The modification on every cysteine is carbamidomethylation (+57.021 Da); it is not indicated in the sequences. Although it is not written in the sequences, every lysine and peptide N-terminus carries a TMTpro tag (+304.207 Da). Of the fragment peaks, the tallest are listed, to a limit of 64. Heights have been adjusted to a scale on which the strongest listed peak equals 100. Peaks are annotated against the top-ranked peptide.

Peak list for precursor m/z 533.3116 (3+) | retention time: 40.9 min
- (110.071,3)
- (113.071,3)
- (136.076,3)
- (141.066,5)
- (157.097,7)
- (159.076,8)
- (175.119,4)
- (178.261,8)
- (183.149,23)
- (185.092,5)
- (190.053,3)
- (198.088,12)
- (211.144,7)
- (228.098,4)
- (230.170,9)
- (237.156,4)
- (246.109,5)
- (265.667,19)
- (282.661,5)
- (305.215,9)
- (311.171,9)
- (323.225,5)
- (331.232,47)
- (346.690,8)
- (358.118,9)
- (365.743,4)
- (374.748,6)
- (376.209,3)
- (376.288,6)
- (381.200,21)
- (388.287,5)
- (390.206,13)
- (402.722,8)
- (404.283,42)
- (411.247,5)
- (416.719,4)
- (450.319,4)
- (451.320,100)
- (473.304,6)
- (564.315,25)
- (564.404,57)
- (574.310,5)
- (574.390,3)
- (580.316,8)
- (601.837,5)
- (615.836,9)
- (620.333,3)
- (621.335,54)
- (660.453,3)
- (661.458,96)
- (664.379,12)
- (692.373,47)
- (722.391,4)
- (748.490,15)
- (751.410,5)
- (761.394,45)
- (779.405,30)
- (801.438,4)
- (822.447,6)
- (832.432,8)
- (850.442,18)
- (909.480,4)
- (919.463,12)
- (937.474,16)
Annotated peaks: {"451.32": "y1", "661.46": "y3", "564.40": "y2", "621.34": "b3", "331.23": "y3^2", "692.37": "b4", "761.39": "b5-H2O", "404.28": "b1", "779.41": "b5", "564.32": "b2", "183.15": "internal-PL-CO", "850.44": "b6", "937.47": "b7", "748.49": "y4", "919.46": "b7-H2O", "664.38": "a4", "305.22": "whole tag", "159.08": "internal-AS", "832.43": "b6-H2O", "211.14": "internal-PL", "157.10": "internal-SP-CO", "376.29": "a1", "374.75": "y4^2", "822.45": "a6", "246.11": "internal-SAS", "141.07": "internal-AS-H2O", "185.09": "internal-SP", "751.41": "a5", "228.10": "internal-SAS-H2O", "909.48": "a7", "365.74": "y4-H2O^2"}
Best hit: VCGASASPLK
Est. probability: 0.99
Alternatives: none
Mass error: -1.6 ppm | Share of listed intensity explained: 77% | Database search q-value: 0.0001 | From protein: Myomesin 2 (Myom2, Q14BI5) | Neutral mass: 1596.913 Da

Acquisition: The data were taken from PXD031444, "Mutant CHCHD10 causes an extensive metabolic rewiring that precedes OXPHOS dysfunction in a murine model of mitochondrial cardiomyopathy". The specimen is from Mus musculus. Experimental condition: material: heart. Digested with trypsin. Fragment spectra were generated by HCD and measured on Orbitrap Fusion Lumos.